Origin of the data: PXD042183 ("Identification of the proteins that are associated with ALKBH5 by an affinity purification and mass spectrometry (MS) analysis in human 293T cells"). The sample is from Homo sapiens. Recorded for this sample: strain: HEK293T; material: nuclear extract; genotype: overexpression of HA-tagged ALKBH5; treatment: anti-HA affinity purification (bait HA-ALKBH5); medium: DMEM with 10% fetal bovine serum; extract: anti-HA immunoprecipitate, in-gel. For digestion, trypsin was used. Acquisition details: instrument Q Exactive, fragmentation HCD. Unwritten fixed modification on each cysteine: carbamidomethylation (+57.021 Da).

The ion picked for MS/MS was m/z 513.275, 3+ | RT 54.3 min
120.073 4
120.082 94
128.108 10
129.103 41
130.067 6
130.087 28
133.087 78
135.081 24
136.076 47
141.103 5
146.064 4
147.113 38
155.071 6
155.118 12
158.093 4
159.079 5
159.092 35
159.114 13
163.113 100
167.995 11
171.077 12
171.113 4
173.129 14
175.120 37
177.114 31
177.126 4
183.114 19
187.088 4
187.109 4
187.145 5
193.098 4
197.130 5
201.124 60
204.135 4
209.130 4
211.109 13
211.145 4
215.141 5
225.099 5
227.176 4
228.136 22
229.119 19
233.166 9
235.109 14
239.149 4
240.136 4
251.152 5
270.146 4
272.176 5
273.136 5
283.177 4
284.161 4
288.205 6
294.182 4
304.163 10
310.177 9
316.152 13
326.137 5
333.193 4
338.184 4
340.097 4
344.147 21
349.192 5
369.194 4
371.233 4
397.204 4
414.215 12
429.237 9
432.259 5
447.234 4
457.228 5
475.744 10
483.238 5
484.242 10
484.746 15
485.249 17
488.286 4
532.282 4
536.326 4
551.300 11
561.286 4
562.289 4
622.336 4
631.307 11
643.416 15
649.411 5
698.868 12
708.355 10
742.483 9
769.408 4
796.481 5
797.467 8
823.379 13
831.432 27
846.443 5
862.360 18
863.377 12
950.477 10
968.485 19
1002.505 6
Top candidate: [+42.0106]-VSDILHSIFSSYK (very likely)
Mods: acetylation on the N-terminus
Matched intensity: 42%
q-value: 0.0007
Protein: Importin-5 (IPO5, O00410)
Residues: 842-854
Species: Homo sapiens
Neutral mass: 1536.803 Da
Residues whose order the peaks leave open: S7-I8
Fragment matches: 147.113 = y1; 310.177 = y2; 397.204 = y3; 484.242 = y4; 631.307 = y5; 316.152 = y5^2; 831.432 = y7; 968.485 = y8; 484.746 = y8^2; 698.868 = y12^2; 229.119 = b2; 344.147 = b3; 457.228 = b4; 129.103 = y1-H2O; 130.087 = y1-NH3; 950.477 = y8-H2O; 475.744 = y8-H2O^2; 532.282 = y9-H2O^2; 211.109 = b2-H2O; 326.137 = b3-H2O; 562.289 = b10-H2O^2; 201.124 = a2; 429.237 = a4; 338.184 = internal-LHS; 485.249 = internal-HSIF; 120.082 = immonium F; 136.076 = immonium Y